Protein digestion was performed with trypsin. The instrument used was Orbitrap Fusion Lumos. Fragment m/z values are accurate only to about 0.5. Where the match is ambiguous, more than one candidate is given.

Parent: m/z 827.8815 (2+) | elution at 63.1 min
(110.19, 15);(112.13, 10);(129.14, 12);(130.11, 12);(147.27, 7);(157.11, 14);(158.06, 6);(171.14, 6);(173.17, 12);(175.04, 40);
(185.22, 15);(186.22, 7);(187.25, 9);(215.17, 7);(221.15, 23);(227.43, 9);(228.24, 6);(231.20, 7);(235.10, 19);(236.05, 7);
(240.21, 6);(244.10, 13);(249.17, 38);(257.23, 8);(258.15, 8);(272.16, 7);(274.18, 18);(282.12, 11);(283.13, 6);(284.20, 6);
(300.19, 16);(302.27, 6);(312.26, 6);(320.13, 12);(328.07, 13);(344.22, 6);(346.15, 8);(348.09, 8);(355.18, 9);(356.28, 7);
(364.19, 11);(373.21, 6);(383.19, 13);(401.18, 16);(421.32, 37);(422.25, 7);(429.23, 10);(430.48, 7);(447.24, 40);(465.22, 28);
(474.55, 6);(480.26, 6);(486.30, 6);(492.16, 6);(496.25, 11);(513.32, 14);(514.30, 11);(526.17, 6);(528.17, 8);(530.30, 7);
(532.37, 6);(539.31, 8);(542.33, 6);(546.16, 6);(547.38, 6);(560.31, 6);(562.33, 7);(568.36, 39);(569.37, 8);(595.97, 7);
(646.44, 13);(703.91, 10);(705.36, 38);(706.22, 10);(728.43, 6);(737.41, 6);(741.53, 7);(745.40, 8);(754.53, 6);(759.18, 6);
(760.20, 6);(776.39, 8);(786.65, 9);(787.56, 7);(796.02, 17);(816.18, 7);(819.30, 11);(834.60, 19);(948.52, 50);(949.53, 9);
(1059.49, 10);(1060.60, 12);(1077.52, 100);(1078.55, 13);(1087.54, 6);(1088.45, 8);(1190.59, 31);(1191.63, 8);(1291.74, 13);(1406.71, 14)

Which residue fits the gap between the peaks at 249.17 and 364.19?
A residue mass of 115.03, that of aspartate (D), matches the observed gap of 115.02.

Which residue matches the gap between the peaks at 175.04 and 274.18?
A gap of 99.14 fits valine (V), residue mass 99.07.

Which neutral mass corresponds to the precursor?
That works out to 1653.748 Da: (m/z − 1.00728) × 2.

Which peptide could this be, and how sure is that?
M(ox)TDTIENEHFFVR
Reliability: 99%

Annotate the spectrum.
175.04 (y1 +R), 274.18 (y2 +V), 421.32 (y3 +F), 568.36 (y4 +F), 705.36 (y5 +H), 834.60 (y6 +E), 948.52 (y7 +N), 1077.52 (y8 +E), 539.31 (y8^2+), 1190.59 (y9 +I), 595.97 (y9^2+), 1291.74 (y10 +T), 646.44 (y10^2+), 1406.71 (y11 +D), 703.91 (y11^2+), 754.53 (y12^2+ +T), 249.17 (b2 +M(ox)T), 364.19 (b3 +D), 465.22 (b4 +T), 1087.54 (b9), 157.11 (y1-18), 257.23 (y2-17), 1060.60 (y8-17), 745.40 (y12-18^2+), 231.20 (b2-18), 346.15 (b3-18), 447.24 (b4-18), 560.31 (b5-18), 221.15 (a2), 1059.49 (a9 or y8-18), 110.19 (immonium H), 422.25 (y3 13C), 569.37 (y4 13C), 706.22 (y5 13C), 949.53 (y7 13C), 1078.55 (y8 13C), 1191.63 (y9 13C)

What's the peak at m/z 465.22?
m/z 465.22 = b4; the first 4 residues (MTDT), charge 1+.

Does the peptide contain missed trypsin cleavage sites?
Zero.

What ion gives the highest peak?
m/z 1077.52 is y8: the last 8 residues (ENEHFFVR), charge 1+.

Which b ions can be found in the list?
b2, b3, b4 and b9.